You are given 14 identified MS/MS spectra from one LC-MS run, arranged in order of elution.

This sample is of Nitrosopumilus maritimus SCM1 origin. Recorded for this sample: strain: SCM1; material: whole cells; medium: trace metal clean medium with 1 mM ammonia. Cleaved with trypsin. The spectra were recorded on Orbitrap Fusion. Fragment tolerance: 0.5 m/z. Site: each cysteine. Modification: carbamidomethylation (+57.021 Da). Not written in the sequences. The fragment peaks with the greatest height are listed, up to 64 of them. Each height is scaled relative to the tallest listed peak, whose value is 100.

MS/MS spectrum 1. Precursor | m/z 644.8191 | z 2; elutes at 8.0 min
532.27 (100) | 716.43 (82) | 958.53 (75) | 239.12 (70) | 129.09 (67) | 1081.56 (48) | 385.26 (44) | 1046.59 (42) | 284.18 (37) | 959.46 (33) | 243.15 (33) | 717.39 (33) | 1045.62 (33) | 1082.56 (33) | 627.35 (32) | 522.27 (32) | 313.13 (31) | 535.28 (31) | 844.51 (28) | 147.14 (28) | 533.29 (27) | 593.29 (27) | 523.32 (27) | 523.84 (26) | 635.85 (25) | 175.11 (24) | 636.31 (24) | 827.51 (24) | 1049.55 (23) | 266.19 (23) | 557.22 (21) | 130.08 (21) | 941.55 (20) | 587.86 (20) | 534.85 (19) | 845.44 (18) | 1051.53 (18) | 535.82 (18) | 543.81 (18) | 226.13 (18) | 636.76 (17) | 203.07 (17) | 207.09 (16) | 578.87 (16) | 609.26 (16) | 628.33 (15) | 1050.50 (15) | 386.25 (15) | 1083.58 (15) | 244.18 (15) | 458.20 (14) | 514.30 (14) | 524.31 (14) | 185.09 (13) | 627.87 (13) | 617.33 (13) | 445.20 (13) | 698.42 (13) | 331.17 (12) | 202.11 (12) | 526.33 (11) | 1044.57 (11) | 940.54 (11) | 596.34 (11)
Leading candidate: DSQNQAIFTHK - 0.99
Peaks accounted for: 129.09 (y1-H2O+), 147.14 (y1+), 175.11 (a2+), 185.09 (b2-H2O+), 203.07 (b2+), 266.19 (y2-H2O+), 284.18 (y2+), 313.13 (b3-H2O+), 331.17 (b3+), 385.26 (y3+), 386.25 (y3+ isotope), 445.20 (b4+), 514.30 (y4-H2O+), 532.27 (y4+), 533.29 (y4+ isotope), 543.81 (y9++), 635.85 (parent-H2O++), 698.42 (y6-H2O+), 716.43 (y6+), 717.39 (y6+ isotope), 827.51 (y7-NH3+), 844.51 (y7+), 845.44 (y7+ isotope), 940.54 (y8-H2O+), 941.55 (y8-NH3+), 958.53 (y8+), 959.46 (y8+ isotope)

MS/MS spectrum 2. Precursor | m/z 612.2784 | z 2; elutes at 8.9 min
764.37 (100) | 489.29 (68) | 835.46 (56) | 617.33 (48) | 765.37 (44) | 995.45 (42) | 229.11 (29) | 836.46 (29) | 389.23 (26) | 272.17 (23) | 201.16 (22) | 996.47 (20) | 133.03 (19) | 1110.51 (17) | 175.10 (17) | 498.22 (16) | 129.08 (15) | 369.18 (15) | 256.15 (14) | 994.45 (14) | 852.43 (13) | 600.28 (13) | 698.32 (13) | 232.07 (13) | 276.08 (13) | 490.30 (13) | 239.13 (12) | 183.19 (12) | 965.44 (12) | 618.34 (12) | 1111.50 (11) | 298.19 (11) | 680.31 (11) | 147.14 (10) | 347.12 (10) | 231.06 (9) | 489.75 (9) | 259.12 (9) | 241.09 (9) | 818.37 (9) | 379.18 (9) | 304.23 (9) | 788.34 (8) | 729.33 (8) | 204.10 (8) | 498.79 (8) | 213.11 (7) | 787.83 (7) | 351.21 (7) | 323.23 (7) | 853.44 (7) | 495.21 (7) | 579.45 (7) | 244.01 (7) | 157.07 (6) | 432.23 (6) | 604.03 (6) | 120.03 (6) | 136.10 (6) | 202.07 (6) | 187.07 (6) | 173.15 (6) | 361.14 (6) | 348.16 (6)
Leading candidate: LDCAFQGQER - 0.99
Peaks accounted for: 120.03 (imm F), 157.07 (y1-H2O+), 175.10 (y1+), 201.16 (a2+), 229.11 (b2+), 304.23 (y2+), 361.14 (a3+), 389.23 (b3+), 489.29 (y4+), 498.22 (y8++), 600.28 (y5-NH3+), 617.33 (y5+), 618.34 (y5+ isotope), 764.37 (y6+), 765.37 (y6+ isotope), 818.37 (y7-NH3+), 835.46 (y7+), 836.46 (y7+ isotope), 995.45 (y8+), 996.47 (y8+ isotope), 1110.51 (y9+), 1111.50 (y9+ isotope)

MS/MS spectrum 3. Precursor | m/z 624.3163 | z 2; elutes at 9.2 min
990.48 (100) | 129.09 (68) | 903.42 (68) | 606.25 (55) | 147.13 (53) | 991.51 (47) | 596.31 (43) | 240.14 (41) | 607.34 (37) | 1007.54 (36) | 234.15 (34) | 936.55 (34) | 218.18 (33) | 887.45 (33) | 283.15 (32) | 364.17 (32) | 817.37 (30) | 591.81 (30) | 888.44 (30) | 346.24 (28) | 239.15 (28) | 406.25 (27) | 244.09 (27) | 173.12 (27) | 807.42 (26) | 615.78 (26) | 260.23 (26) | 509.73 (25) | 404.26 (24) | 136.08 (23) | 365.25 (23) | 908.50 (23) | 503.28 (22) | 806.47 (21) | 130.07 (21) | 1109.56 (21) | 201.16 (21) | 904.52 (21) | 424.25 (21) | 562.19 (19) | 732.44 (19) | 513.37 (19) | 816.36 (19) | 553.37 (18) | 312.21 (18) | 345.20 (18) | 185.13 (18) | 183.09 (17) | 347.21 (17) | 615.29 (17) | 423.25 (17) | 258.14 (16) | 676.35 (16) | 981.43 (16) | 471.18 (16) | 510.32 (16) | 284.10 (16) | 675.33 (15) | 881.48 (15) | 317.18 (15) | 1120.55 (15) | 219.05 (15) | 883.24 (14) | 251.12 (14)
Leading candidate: GSISGNDNVSVAK - 0.99
Peaks accounted for: 129.09 (y1-H2O+), 147.13 (y1+), 201.16 (y2-NH3+), 218.18 (y2+), 240.14 (b3-H2O+), 258.14 (b3+), 317.18 (y3+), 345.20 (b4+), 404.26 (y4+), 503.28 (y5+), 615.29 (parent-H2O++), 732.44 (y7+), 903.42 (y9+), 904.52 (y9+ isotope), 990.48 (y10+), 991.51 (y10+ isotope)

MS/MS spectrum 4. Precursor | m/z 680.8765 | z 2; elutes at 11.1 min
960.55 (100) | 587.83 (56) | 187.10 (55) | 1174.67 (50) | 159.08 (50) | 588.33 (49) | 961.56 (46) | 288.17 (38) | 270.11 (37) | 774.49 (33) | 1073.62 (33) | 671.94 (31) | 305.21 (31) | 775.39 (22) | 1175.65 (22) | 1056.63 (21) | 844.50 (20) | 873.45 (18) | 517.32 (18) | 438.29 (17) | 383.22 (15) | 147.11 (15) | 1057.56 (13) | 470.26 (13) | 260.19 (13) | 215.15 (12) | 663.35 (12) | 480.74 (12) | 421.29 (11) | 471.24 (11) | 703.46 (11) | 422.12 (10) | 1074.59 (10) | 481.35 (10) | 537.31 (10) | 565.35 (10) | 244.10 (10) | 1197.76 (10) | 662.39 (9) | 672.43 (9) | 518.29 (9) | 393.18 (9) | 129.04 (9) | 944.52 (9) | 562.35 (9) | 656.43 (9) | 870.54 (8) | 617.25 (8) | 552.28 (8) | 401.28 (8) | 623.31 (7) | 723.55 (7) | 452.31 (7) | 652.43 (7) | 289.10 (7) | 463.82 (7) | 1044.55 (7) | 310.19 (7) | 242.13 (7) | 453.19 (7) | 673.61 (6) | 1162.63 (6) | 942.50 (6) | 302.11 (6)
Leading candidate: SVTISVTRPDGTK - 0.99
Peaks accounted for: 129.04 (y1-H2O+), 147.11 (y1+), 159.08 (a2+), 187.10 (b2+), 260.19 (a3+), 270.11 (b3-H2O+), 288.17 (b3+), 305.21 (y3+), 383.22 (b4-H2O+), 401.28 (b4+), 470.26 (b5-H2O+), 480.74 (y9++), 517.32 (y5+), 537.31 (y10++), 587.83 (y11++), 656.43 (y6-NH3+), 671.94 (parent-H2O++), 774.49 (y7+), 844.50 (b8+), 873.45 (y8+), 942.50 (y9-H2O+), 960.55 (y9+), 961.56 (y9+ isotope), 1056.63 (b10+), 1057.56 (b10+ isotope), 1073.62 (y10+), 1074.59 (y10+ isotope), 1174.67 (y11+), 1175.65 (y11+ isotope)

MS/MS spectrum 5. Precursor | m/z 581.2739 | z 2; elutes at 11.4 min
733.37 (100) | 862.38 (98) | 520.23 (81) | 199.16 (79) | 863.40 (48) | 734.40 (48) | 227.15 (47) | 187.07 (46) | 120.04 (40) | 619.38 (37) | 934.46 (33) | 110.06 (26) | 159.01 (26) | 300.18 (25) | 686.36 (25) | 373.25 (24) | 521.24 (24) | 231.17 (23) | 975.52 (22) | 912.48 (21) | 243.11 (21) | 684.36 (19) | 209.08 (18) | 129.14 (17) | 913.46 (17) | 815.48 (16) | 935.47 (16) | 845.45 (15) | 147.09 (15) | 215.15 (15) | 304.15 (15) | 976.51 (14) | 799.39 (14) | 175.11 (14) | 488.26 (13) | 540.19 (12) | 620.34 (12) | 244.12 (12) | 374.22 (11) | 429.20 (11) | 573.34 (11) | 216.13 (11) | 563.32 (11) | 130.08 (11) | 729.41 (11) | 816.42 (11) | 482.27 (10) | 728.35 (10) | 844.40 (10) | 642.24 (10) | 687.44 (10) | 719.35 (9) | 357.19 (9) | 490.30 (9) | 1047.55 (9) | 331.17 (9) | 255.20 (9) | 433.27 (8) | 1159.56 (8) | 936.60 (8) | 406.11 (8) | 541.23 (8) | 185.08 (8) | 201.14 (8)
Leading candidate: DALENVSEER - 0.99
Peaks accounted for: 159.01 (a2+), 175.11 (y1+), 187.07 (b2+), 300.18 (b3+), 304.15 (y2+), 429.20 (b4+), 433.27 (y3+), 488.26 (y8++), 520.23 (y4+), 521.24 (y4+ isotope), 619.38 (y5+), 620.34 (y5+ isotope), 642.24 (b6+), 729.41 (b7+), 733.37 (y6+), 734.40 (y6+ isotope), 844.40 (y7-H2O+), 862.38 (y7+), 863.40 (y7+ isotope), 975.52 (y8+), 976.51 (y8+ isotope)

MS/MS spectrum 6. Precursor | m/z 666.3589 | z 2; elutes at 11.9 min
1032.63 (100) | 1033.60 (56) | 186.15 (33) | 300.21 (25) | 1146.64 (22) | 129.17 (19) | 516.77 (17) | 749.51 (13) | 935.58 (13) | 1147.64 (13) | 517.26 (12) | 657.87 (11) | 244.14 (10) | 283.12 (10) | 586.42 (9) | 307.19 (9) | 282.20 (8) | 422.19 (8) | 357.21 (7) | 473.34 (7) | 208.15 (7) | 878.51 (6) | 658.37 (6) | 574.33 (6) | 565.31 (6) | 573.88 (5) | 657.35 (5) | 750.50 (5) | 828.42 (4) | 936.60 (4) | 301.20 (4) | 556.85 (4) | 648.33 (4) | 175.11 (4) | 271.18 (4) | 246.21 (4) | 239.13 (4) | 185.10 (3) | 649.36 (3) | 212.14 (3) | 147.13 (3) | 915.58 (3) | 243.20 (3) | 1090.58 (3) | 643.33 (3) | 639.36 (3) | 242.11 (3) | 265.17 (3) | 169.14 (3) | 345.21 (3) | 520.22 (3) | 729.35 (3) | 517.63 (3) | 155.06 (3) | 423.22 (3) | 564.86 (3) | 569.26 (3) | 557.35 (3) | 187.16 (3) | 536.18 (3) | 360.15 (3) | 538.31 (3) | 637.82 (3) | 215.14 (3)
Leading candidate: GKNPGEYIQVAR - 0.99
Peaks accounted for: 169.14 (b2-NH3+), 175.11 (y1+), 186.15 (b2+), 246.21 (y2+), 282.20 (b3-H2O+), 283.12 (b3-NH3+), 300.21 (b3+), 345.21 (y3+), 473.34 (y4+), 516.77 (y9++), 565.31 (b6-H2O+), 573.88 (y10++), 586.42 (y5+), 729.35 (b7-NH3+), 749.51 (y6+), 750.50 (y6+ isotope), 878.51 (y7+), 935.58 (y8+), 936.60 (y8+ isotope), 1032.63 (y9+), 1033.60 (y9+ isotope), 1146.64 (y10+), 1147.64 (y10+ isotope)

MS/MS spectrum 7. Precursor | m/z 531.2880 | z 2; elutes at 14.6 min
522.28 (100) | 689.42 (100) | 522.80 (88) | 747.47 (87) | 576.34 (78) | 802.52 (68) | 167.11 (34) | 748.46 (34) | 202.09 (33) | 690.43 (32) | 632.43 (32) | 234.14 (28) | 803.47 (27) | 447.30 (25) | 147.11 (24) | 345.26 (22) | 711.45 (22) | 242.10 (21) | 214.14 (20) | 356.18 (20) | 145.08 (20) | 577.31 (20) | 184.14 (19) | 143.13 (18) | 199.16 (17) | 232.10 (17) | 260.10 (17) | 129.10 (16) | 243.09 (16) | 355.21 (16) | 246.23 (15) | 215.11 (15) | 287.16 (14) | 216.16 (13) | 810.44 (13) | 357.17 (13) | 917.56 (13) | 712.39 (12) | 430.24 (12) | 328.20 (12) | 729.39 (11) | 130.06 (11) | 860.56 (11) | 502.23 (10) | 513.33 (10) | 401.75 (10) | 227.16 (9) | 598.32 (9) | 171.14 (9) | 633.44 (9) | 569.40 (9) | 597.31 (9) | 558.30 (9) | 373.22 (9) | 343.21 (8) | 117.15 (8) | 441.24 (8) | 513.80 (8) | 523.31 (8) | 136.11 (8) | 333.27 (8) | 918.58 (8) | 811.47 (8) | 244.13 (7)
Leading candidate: QMIIENVSK - 0.99
Peaks accounted for: 129.10 (y1-H2O+), 147.11 (y1+), 232.10 (a2+), 234.14 (y2+), 242.10 (b2-H2O+), 260.10 (b2+), 333.27 (y3+), 345.26 (a3+), 355.21 (b3-H2O+), 356.18 (b3-NH3+), 373.22 (b3+), 401.75 (y7++), 430.24 (y4-NH3+), 447.30 (y4+), 522.28 (parent-H2O++), 558.30 (y5-H2O+), 576.34 (y5+), 577.31 (y5+ isotope), 597.31 (b5-H2O+), 598.32 (b5-NH3+), 689.42 (y6+), 690.43 (y6+ isotope), 711.45 (b6-H2O+), 729.39 (b6+), 802.52 (y7+), 803.47 (y7+ isotope), 810.44 (b7-H2O+)

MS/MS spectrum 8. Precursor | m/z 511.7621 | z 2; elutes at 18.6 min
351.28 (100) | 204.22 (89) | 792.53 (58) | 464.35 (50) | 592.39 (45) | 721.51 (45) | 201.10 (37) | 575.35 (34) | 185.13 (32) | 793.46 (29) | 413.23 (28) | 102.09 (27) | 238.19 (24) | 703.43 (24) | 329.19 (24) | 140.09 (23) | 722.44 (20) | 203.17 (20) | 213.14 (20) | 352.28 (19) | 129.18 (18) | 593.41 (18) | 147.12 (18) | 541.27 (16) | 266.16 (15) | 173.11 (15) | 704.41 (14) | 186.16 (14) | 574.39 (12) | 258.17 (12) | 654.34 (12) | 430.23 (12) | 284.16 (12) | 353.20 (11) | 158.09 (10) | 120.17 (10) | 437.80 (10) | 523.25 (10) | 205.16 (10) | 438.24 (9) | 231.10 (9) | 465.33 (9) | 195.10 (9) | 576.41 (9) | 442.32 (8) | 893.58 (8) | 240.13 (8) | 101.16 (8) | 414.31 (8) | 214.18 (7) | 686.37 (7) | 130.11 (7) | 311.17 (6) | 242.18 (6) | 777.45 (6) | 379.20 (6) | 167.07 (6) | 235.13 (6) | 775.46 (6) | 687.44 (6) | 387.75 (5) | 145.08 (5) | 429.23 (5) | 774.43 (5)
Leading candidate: ETAEQIFGK - 0.99
Peaks accounted for: 102.09 (a1+), 120.17 (imm F), 129.18 (y1-H2O+), 147.12 (y1+), 203.17 (a2+), 204.22 (y2+), 213.14 (b2-H2O+), 231.10 (b2+), 284.16 (b3-H2O+), 351.28 (y3+), 352.28 (y3+ isotope), 387.75 (y7-H2O++), 413.23 (b4-H2O+), 414.31 (b4-H2O+ isotope), 464.35 (y4+), 465.33 (y4+ isotope), 541.27 (b5-H2O+), 575.35 (y5-NH3+), 576.41 (y5-NH3+ isotope), 592.39 (y5+), 593.41 (y5+ isotope), 654.34 (b6-H2O+), 703.43 (y6-H2O+), 721.51 (y6+), 722.44 (y6+ isotope), 774.43 (y7-H2O+), 775.46 (y7-NH3+), 792.53 (y7+), 793.46 (y7+ isotope), 893.58 (y8+)

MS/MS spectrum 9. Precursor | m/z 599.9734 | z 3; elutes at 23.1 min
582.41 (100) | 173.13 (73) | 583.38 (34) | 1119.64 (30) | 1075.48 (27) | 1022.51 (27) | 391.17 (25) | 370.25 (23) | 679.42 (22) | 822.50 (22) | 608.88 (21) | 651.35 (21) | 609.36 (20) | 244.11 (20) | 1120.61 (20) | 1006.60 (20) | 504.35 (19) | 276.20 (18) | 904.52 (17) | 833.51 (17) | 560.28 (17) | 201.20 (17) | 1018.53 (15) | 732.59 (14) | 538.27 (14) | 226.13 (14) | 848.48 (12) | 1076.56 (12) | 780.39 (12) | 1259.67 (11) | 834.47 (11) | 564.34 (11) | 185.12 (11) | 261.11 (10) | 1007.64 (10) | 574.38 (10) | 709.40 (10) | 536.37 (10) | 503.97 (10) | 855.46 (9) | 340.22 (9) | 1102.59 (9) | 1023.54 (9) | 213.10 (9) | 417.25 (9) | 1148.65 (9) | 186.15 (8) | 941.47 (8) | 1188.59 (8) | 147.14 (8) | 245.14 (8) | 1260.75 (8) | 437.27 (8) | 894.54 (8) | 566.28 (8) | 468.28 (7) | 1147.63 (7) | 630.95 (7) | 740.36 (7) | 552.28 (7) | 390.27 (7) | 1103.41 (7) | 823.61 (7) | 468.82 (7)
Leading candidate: KGLAPDPPGANEFIDKE - 0.99
Peaks accounted for: 276.20 (y2+), 340.22 (b7++), 370.25 (b4+), 391.17 (y3+), 417.25 (b9++), 504.35 (y4+), 560.28 (y10++), 564.34 (b6-H2O+), 574.38 (b12++), 582.41 (b6+), 583.38 (b6+ isotope), 608.88 (y11++), 651.35 (y5+), 679.42 (b7+), 780.39 (y6+), 833.51 (b9+), 834.47 (b9+ isotope), 894.54 (y7+), 904.52 (b10+), 1018.53 (b11+), 1022.51 (y9+), 1023.54 (y9+ isotope), 1119.64 (y10+), 1120.61 (y10+ isotope), 1147.63 (b12+)

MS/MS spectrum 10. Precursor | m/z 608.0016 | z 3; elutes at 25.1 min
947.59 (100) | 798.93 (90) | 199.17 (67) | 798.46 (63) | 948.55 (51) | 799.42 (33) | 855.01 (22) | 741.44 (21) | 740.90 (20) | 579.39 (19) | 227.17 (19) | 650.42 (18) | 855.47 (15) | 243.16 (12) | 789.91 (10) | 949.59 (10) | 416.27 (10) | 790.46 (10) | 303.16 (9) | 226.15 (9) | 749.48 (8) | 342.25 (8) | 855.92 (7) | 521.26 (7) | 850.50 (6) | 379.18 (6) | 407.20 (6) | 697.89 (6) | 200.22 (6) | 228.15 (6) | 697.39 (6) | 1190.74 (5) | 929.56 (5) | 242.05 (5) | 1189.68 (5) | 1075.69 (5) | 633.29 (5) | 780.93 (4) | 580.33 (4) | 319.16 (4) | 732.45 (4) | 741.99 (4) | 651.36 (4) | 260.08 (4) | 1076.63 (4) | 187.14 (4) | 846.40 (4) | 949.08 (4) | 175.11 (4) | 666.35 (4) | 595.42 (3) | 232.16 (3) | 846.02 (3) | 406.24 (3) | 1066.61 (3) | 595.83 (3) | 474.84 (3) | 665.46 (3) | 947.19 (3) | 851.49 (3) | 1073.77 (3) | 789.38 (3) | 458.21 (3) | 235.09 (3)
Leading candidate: IIDSGFNKPTVAYIAGR - 0.99
Peaks accounted for: 175.11 (y1+), 199.17 (a2+), 227.17 (b2+), 232.16 (y2+), 303.16 (y3+), 342.25 (b3+), 416.27 (y4+), 579.39 (y5+), 580.33 (y5+ isotope), 595.42 (y11++), 650.42 (y6+), 651.36 (y6+ isotope), 697.39 (y13++), 740.90 (y14++), 749.48 (y7+), 798.46 (y15++), 850.50 (y8+), 851.49 (y8+ isotope), 855.01 (y16++), 929.56 (y9-H2O+), 947.59 (y9+), 948.55 (y9+ isotope), 1075.69 (y10+), 1076.63 (y10+ isotope), 1189.68 (y11+)

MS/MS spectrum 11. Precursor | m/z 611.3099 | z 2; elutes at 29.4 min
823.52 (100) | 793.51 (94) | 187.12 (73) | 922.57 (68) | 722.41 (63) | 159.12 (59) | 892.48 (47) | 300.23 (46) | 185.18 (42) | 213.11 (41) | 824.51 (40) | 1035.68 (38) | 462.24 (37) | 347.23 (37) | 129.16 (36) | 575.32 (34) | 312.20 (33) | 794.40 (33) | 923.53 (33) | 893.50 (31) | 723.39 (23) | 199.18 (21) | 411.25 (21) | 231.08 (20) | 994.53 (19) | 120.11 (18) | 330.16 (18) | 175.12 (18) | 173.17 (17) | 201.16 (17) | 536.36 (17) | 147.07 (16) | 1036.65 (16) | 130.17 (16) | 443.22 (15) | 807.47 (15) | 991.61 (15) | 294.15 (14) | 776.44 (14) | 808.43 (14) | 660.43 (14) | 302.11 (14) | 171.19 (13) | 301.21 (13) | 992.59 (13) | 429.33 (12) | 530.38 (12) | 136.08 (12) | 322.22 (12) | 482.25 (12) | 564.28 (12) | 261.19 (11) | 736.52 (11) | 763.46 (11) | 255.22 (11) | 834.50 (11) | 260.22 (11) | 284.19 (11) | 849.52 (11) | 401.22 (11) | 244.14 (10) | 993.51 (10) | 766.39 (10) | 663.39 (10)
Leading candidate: ETVVAFLDGDR - 0.99
Peaks accounted for: 120.11 (imm F), 175.12 (y1+), 213.11 (b2-H2O+), 231.08 (b2+), 312.20 (b3-H2O+), 330.16 (b3+), 347.23 (y3+), 401.22 (a4+), 411.25 (b4-H2O+), 429.33 (b4+), 462.24 (y4+), 482.25 (b5-H2O+), 575.32 (y5+), 722.41 (y6+), 723.39 (y6+ isotope), 776.44 (y7-NH3+), 793.51 (y7+), 794.40 (y7+ isotope), 892.48 (y8+), 893.50 (y8+ isotope), 991.61 (y9+)

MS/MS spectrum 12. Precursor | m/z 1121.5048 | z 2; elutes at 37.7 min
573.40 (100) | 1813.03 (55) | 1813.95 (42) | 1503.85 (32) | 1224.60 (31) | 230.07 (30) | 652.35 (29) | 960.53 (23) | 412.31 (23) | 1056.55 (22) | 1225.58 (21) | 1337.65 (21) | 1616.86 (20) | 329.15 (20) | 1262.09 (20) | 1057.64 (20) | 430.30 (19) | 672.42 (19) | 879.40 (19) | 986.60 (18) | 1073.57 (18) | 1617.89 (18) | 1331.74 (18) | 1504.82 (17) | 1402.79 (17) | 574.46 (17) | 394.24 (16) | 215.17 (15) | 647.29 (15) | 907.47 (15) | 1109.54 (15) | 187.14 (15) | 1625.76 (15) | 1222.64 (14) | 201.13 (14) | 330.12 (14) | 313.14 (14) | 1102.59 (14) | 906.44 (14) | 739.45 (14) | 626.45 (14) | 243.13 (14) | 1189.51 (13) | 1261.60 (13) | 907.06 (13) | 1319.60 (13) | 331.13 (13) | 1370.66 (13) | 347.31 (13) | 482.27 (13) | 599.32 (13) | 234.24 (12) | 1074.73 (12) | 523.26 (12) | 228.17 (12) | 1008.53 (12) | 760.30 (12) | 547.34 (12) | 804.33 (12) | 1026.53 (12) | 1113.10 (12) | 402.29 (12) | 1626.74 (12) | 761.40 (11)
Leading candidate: ELLNFCQIDTENIEECSK - 0.99
Peaks accounted for: 215.17 (a2+), 234.24 (y2+), 243.13 (b2+), 394.24 (y3+), 523.26 (y4+), 599.32 (b5-H2O+), 652.35 (y5+), 760.30 (b6-NH3+), 879.40 (y7+), 1008.53 (y8+), 1109.54 (y9+), 1224.60 (y10+), 1225.58 (y10+ isotope), 1319.60 (y11-H2O+), 1337.65 (y11+), 1625.76 (y13+), 1626.74 (y13+ isotope)

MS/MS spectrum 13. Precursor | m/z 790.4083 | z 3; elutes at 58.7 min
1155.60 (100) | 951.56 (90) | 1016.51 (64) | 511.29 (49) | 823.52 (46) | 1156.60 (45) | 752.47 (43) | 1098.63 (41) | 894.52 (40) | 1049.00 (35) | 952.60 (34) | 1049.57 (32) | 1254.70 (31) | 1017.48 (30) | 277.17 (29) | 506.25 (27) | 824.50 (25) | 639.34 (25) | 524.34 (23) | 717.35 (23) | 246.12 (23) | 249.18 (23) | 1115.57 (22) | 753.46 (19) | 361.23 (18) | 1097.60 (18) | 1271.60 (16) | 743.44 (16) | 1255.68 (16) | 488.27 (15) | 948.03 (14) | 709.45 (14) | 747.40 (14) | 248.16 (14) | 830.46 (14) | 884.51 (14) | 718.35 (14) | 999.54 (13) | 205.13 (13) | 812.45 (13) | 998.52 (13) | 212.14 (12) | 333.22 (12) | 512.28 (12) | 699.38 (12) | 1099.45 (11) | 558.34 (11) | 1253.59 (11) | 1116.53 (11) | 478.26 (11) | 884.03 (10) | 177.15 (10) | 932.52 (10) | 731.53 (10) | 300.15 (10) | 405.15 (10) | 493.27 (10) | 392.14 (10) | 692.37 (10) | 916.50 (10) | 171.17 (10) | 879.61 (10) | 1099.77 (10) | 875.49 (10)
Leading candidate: FEAGTPNIADVVGFGAAIDYLTK - 0.99
Peaks accounted for: 248.16 (y2+), 249.18 (a2+), 277.17 (b2+), 361.23 (y3+), 405.15 (b4+), 478.26 (a5+), 488.27 (b5-H2O+), 506.25 (b5+), 524.34 (y4+), 558.34 (b11++), 639.34 (y5+), 699.38 (b7-H2O+), 717.35 (b7+), 718.35 (b7+ isotope), 752.47 (y6+), 753.46 (y6+ isotope), 812.45 (b8-H2O+), 823.52 (y7+), 824.50 (y7+ isotope), 830.46 (b8+), 884.03 (y17++), 894.52 (y8+), 932.52 (y18++), 951.56 (y9+), 952.60 (y9+ isotope), 998.52 (b10-H2O+), 1016.51 (b10+), 1017.48 (b10+ isotope), 1097.60 (b11-H2O+), 1098.63 (y10+), 1099.45 (y10+ isotope), 1115.57 (b11+), 1116.53 (b11+ isotope), 1155.60 (y11+), 1156.60 (y11+ isotope), 1254.70 (y12+), 1255.68 (y12+ isotope), 1271.60 (b13+)

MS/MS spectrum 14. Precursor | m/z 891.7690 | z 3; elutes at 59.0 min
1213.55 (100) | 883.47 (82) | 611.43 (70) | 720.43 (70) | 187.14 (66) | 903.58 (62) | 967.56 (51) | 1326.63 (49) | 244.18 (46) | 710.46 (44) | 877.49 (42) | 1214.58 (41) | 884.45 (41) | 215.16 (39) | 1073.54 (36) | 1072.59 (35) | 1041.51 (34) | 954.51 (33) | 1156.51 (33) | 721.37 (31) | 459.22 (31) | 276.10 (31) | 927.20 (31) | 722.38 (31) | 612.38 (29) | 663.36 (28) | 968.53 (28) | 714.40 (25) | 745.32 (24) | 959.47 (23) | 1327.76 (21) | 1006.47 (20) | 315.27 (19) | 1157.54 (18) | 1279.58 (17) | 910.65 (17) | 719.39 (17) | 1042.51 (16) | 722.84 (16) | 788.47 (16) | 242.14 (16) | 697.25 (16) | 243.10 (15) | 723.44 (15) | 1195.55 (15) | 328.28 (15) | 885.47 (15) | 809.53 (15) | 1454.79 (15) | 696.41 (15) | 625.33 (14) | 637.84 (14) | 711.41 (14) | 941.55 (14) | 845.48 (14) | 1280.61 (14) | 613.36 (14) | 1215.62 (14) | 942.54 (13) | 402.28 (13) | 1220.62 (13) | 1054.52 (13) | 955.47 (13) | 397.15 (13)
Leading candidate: TILDEAAMNLFQLGDSAYGGFGSAPK - 0.99
Peaks accounted for: 187.14 (a2+), 215.16 (b2+), 244.18 (y2+), 315.27 (y3+), 328.28 (b3+), 402.28 (y4+), 459.22 (y5+), 625.33 (b6-H2O+), 663.36 (y7+), 696.41 (b7-H2O+), 714.40 (b7+), 720.43 (y8+), 721.37 (y8+ isotope), 845.48 (b8+), 883.47 (y9+), 884.45 (y9+ isotope), 941.55 (b9-H2O+), 954.51 (y10+), 955.47 (y10+ isotope), 959.47 (b9+), 1006.47 (b19++), 1041.51 (y11+), 1042.51 (y11+ isotope), 1054.52 (b10-H2O+), 1072.59 (b10+), 1156.51 (y12+), 1157.54 (y12+ isotope), 1195.55 (y13-H2O+), 1213.55 (y13+), 1214.58 (y13+ isotope), 1326.63 (y14+), 1327.76 (y14+ isotope), 1454.79 (y15+)